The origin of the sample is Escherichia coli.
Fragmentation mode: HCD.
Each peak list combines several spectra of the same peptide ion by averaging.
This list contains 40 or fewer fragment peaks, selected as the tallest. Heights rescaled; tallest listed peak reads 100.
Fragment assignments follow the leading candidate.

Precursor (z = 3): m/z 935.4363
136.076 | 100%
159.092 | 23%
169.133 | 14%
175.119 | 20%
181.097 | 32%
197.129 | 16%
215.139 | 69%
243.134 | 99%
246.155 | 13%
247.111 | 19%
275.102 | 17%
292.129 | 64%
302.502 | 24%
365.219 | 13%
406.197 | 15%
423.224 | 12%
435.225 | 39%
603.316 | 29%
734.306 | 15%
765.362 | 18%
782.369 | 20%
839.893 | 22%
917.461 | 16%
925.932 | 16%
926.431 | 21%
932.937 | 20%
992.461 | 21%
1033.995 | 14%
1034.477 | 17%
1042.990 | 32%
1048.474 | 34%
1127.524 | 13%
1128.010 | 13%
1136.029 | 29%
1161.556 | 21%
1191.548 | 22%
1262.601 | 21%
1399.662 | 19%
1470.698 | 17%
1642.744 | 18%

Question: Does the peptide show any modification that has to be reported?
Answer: Yes, this peptide carries deamidation on N21.

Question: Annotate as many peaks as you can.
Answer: 734.31: y7, 1048.47: y10, 1161.56: y11, 1262.60: y12, 1399.66: y13, 1470.70: y14, 1642.74: y16, 992.46: y19 2+, 1042.99: y20 2+, 1136.03: y21 2+, 243.13: b2, 406.20: b3, 926.43: y18-H2O 2+, 1034.48: y20-NH3 2+, 1127.52: y21-NH3 2+, 1191.55: y22-NH3 2+, 215.14: a2, 292.13: int(YQ), 136.08: immonium Y, 159.09: immonium W, 1128.01: y21-NH3 2+ isotope

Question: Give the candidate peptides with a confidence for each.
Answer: LEYQWTNNIGDAHTIGTRPDN[+0.9840]GMLS
Match confidence: 0.99

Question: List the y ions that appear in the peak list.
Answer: y7, y10, y11, y12, y13, y14, y16, y19, y20 and y21.